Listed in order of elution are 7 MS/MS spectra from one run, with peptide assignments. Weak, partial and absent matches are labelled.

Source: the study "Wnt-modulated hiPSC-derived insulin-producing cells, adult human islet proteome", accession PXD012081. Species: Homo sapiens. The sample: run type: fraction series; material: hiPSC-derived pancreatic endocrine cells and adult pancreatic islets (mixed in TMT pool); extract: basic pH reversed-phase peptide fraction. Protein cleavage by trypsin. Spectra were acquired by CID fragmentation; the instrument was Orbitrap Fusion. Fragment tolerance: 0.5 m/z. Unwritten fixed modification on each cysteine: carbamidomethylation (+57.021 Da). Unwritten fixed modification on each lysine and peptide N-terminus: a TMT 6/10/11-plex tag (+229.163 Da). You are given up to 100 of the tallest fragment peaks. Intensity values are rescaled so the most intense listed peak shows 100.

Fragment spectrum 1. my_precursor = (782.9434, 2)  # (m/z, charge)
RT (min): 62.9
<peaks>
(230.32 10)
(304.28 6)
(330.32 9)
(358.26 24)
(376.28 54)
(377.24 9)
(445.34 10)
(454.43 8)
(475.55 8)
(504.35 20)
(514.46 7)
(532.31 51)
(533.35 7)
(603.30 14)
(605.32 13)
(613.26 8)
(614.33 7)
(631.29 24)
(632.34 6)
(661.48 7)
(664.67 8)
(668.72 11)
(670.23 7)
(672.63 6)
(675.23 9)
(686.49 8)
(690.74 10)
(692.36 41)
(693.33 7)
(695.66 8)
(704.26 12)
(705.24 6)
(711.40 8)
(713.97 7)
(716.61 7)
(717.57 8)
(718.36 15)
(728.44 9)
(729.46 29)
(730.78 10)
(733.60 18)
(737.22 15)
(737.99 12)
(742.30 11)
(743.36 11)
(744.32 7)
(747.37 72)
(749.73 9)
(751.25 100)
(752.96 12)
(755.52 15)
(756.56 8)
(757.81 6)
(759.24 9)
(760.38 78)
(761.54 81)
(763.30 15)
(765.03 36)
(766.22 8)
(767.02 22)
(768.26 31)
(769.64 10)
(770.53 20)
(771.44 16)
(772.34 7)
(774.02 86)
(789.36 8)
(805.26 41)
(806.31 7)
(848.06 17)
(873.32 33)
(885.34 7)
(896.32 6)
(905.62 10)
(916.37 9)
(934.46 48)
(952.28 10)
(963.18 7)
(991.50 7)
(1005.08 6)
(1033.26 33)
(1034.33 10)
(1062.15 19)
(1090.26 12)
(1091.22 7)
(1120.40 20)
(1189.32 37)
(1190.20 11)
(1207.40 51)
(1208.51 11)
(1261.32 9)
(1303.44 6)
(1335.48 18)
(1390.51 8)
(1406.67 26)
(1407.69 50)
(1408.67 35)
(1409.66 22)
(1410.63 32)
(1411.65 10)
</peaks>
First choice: QSSVELCGVK
Reliability: secure, 99%
Interpreted peaks: y1 at 376.28, y4 at 692.36, y5 at 805.26, y6 at 934.46, y8 at 1120.40, y9 at 1207.40, b1 at 358.26, b2 at 445.34, b4 at 631.29, b5 at 760.38, b6 at 873.32, b9 at 1189.32, y4-NH3 at 675.23, y6-H2O at 916.37, b4-H2O at 613.26, b5-H2O at 742.30, a1 at 330.32, a3 at 504.35, a4 at 603.30, y3 or b3 at 532.31, b7 or y7 at 1033.26, parent-H2O++ at 774.02, y1 isotope at 377.24, b4 isotope at 632.34, y4 isotope at 693.33, y5 isotope at 806.31, b9 isotope at 1190.20, y9 isotope at 1208.51

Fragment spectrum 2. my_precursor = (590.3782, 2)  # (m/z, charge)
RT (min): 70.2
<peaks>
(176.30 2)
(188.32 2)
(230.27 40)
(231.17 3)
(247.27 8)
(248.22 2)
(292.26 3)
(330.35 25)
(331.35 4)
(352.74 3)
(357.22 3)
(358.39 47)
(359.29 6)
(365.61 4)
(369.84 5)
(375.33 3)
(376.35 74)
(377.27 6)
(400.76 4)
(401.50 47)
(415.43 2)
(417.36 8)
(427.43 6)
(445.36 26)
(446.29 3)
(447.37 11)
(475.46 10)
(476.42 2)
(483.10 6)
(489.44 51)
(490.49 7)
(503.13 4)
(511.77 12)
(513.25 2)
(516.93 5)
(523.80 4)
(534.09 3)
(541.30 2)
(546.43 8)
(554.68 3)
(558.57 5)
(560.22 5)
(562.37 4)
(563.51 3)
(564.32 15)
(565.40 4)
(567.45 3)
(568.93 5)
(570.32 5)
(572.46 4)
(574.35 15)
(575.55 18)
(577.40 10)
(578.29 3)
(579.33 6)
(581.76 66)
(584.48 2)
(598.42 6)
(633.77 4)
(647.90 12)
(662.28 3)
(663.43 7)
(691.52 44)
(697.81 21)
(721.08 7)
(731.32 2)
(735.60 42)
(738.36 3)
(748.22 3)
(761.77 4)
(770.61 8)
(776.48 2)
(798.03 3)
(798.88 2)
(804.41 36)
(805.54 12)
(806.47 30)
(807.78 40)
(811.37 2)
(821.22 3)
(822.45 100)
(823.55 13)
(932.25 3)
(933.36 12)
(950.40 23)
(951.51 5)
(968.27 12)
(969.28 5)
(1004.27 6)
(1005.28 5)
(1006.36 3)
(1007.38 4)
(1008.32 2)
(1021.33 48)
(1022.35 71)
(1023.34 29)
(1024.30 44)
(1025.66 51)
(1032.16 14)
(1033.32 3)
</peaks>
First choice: FLLGGSK
Reliability: outside chance, 30%
Lower-ranked matches: FLSAGVK (outside chance, 25%); PSPPPVK (outside chance, 5%); another sequence or form (uncertain, 40%)
Interpreted peaks (best match): y1 at 376.35, y4 at 577.40, b6 at 804.41, y1-H2O at 358.39, y2-H2O at 445.36, a3 at 575.55, parent-H2O++ at 581.76, y4 isotope at 578.29, b6 isotope at 805.54

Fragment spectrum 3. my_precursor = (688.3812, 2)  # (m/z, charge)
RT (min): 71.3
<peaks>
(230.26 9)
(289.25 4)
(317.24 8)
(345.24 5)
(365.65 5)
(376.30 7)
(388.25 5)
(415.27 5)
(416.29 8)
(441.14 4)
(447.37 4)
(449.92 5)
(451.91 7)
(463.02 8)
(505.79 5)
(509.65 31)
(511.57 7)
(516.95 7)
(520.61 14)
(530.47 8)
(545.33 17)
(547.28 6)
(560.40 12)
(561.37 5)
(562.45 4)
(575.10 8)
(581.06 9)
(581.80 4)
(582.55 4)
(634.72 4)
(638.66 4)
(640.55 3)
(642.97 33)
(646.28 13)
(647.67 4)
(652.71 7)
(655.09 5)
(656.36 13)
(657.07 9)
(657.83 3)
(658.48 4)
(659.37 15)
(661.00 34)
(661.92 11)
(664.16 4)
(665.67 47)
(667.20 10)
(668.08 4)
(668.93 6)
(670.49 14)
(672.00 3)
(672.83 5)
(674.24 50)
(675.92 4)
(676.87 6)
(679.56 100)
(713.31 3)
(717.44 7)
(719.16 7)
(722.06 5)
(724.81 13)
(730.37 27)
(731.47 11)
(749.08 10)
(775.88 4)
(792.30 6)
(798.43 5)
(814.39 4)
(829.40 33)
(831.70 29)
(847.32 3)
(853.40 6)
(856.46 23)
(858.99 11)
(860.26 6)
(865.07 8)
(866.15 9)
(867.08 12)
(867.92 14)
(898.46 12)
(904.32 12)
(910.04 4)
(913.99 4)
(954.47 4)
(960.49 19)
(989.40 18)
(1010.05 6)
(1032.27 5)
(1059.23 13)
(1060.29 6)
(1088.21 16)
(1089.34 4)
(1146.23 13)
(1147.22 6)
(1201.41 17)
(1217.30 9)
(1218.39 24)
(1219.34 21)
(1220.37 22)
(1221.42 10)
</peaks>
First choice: SVENAVCVLR
Reliability: secure, 99%
Interpreted peaks: y4 at 547.28, y5 at 646.28, y6 at 717.44, y8 at 960.49, y9++ at 530.47, b1 at 317.24, b2 at 416.29, b3 at 545.33, b4 at 659.37, b5 at 730.37, b6 at 829.40, b7 at 989.40, y7-NH3 at 814.39, b5-NH3 at 713.31, a1 at 289.25, a2 at 388.25, parent-H2O++ at 679.56, b5 isotope at 731.47

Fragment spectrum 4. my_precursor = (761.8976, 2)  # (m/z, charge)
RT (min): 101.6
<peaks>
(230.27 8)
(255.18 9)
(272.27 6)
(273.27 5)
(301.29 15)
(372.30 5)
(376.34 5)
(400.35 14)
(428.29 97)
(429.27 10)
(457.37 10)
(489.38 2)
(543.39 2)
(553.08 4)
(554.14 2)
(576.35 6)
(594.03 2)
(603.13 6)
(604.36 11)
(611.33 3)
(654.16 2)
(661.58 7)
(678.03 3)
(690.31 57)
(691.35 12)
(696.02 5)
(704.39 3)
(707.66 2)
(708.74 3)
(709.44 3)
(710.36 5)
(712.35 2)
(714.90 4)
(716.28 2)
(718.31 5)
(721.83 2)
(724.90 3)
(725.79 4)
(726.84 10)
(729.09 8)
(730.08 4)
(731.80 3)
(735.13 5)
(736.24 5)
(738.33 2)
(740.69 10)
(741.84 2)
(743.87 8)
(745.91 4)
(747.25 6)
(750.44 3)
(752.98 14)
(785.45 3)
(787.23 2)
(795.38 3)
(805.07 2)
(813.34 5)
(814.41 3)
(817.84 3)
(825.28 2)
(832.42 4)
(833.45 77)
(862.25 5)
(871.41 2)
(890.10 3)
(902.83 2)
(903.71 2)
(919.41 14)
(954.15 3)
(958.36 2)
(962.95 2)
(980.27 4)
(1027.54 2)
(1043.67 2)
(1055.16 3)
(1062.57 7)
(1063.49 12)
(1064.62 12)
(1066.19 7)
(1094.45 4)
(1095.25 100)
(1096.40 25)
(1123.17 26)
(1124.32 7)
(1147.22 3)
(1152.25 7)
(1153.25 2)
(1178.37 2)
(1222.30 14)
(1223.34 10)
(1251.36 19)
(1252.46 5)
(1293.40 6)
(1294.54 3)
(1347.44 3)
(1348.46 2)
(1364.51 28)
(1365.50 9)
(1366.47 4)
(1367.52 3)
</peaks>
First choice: AVGFGGDFDGVPR
Reliability: secure, 99%
Interpreted peaks: y2 at 272.27, y4 at 428.29, y5 at 543.39, y6 at 690.31, y9 at 919.41, y12 at 1222.30, b1 at 301.29, b2 at 400.35, b3 at 457.37, b4 at 604.36, b6 at 718.31, b7 at 833.45, b9 at 1095.25, b11 at 1251.36, y2-NH3 at 255.18, a2 at 372.30, a4 at 576.35, parent-H2O++ at 752.98, y6 isotope at 691.35, b9 isotope at 1096.40, y12 isotope at 1223.34, b11 isotope at 1252.46

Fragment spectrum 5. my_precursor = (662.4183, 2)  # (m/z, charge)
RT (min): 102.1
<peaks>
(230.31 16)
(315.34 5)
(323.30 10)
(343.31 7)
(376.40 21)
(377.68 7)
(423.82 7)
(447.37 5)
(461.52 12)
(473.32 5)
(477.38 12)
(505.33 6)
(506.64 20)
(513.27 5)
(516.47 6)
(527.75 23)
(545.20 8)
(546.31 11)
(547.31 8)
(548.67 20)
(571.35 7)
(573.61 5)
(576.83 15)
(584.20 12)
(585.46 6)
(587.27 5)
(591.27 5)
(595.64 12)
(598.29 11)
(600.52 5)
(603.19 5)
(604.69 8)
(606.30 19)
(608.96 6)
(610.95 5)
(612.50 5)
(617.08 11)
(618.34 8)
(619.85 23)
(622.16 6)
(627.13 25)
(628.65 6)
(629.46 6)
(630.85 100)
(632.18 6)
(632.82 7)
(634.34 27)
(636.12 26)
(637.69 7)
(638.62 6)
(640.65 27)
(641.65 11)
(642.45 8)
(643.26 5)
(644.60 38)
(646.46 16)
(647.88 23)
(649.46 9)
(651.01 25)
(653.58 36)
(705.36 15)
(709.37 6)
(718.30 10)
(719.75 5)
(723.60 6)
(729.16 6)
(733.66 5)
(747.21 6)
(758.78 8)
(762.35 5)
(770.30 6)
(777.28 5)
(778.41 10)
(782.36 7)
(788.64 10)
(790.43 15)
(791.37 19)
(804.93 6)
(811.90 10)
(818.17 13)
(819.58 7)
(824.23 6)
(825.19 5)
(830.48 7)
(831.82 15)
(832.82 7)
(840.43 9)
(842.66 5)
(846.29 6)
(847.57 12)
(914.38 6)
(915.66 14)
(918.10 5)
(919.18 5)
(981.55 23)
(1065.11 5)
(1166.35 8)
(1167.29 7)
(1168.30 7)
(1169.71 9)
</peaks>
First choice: IYLVETK
Reliability: probable, 90%
Interpreted peaks: y1 at 376.40, y2 at 477.38, y3 at 606.30, y4 at 705.36, y6 at 981.55, b1 at 343.31, b4 at 718.30, b5 at 847.57, a1 at 315.34, a3 at 591.27, parent-H2O++ at 653.58

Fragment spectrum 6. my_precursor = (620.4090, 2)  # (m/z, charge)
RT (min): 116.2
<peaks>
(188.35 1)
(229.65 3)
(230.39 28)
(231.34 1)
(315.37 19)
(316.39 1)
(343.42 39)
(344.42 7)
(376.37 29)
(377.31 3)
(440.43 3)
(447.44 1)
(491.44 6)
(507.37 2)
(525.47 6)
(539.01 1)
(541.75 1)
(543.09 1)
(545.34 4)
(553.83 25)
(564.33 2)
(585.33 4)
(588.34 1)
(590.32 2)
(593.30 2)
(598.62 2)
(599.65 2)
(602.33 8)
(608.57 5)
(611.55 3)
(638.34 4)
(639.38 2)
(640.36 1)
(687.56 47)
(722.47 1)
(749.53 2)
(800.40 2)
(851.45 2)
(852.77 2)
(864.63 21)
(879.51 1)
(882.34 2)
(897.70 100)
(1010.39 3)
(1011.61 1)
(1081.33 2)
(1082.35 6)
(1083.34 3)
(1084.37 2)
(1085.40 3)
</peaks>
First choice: LPIPVDK
Reliability: probable, 85%
Lower-ranked matches: LPLPVDK (outside chance, 10%)
Interpreted peaks (best match): y1 at 376.37, y2 at 491.44, y4 at 687.56, y6 at 897.70, b1 at 343.42, b2 at 440.43, b6 at 864.63, a1 at 315.37, a3 at 525.47, parent-H2O++ at 611.55, y1 isotope at 377.31

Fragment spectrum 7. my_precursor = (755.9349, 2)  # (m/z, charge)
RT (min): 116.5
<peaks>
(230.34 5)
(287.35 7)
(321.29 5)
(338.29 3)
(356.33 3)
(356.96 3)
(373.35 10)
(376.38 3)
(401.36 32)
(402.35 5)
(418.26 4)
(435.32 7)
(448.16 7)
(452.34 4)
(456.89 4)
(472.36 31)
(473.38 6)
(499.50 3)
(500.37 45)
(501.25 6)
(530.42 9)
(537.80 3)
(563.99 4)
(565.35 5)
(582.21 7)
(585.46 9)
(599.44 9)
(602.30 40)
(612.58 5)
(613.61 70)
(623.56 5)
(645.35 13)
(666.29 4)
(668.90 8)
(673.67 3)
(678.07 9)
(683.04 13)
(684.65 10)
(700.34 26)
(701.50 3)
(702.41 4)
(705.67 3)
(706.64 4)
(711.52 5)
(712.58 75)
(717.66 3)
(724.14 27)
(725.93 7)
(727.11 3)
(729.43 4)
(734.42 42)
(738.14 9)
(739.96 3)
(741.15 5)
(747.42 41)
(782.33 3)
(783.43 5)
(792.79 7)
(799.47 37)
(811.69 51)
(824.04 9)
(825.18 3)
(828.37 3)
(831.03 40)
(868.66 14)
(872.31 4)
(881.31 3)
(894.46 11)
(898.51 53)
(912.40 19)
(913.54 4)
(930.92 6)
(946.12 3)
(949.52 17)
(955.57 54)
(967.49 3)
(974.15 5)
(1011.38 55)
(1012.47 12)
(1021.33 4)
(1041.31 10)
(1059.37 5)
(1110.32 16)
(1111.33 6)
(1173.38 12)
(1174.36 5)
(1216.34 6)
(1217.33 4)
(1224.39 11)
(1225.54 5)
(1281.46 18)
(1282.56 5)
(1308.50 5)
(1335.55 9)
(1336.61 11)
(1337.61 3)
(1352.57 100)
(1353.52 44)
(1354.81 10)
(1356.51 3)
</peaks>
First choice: GNVIVVTFNYR
Reliability: secure, 99%
Interpreted peaks: y2 at 338.29, y3 at 452.34, y4 at 599.44, y5 at 700.34, y6 at 799.47, y7 at 898.51, y8 at 1011.38, b1 at 287.35, b2 at 401.36, b3 at 500.37, b4 at 613.61, b5 at 712.58, b6 at 811.69, b7 at 912.40, b10 at 1336.61, y2-NH3 at 321.29, y3-NH3 at 435.32, b7-H2O at 894.46, a2 at 373.35, a3 at 472.36, a4 at 585.46, parent-H2O++ at 747.42, b2 isotope at 402.35, b3 isotope at 501.25, y5 isotope at 701.50, b7 isotope at 913.54, y8 isotope at 1012.47, b10 isotope at 1337.61